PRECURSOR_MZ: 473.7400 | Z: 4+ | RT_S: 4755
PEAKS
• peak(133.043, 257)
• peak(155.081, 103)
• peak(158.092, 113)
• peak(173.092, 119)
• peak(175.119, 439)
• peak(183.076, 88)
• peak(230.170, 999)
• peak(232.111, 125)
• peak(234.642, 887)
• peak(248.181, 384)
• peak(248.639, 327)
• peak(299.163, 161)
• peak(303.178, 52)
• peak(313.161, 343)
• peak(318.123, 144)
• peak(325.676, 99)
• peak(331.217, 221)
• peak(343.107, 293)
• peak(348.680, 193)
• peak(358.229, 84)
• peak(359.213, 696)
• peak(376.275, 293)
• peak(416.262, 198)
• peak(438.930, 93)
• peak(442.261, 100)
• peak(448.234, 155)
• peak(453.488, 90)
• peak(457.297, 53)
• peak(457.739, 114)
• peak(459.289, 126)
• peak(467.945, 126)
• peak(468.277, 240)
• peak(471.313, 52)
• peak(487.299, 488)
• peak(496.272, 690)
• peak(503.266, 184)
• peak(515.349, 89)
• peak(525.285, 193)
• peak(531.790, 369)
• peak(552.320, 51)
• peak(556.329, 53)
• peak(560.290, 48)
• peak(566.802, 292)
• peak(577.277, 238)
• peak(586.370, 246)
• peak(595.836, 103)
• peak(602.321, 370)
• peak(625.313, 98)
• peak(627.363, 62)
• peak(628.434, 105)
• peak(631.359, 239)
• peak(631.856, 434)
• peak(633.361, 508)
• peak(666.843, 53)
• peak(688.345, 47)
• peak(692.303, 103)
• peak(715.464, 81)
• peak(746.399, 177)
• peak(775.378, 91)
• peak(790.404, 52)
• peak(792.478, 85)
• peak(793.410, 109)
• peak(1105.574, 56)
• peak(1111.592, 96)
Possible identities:
#1 [TMT6plex]-EHEAM[Oxidation]K[TMT6plex]DELC[Carbamidomethyl]R: 99%
Chemical formula: C72[13C]8H132N20[15N]2O26S2; Precursor mass error: -1.3 ppm; Bond coverage: 9 of 10; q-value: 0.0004; From protein: Microfibrillar-associated protein 5 (MFAP5, Q13361); Species: Homo sapiens
Identified fragments:
- 133.04: imm C(cam)
- 158.09: y1-NH3
- 175.12: y1
- 230.17: whole tag
- 248.64: b2++
- 313.16: b3++
- 318.12: y2-NH3
- 331.22: a1
- 348.68: b4++
- 359.21: b1
- 448.23: y3
- 457.74: p-CH4SO++++
- 468.28: a2
- 496.27: b2
- 525.29: y6++
- 577.28: y4
- 625.31: b3
- 692.30: y5

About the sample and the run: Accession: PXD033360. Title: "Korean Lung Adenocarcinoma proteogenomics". This sample is of Homo sapiens origin. The sample: material: lung tissue; clinical group: never-smoker lung adenocarcinoma without EGFR or ALK alteration; extract: tryptic peptides, high-pH reversed-phase fraction, global proteome; fraction: 16. The digestion used trypsin. MS/MS on Q Exactive, fragmentation by HCD.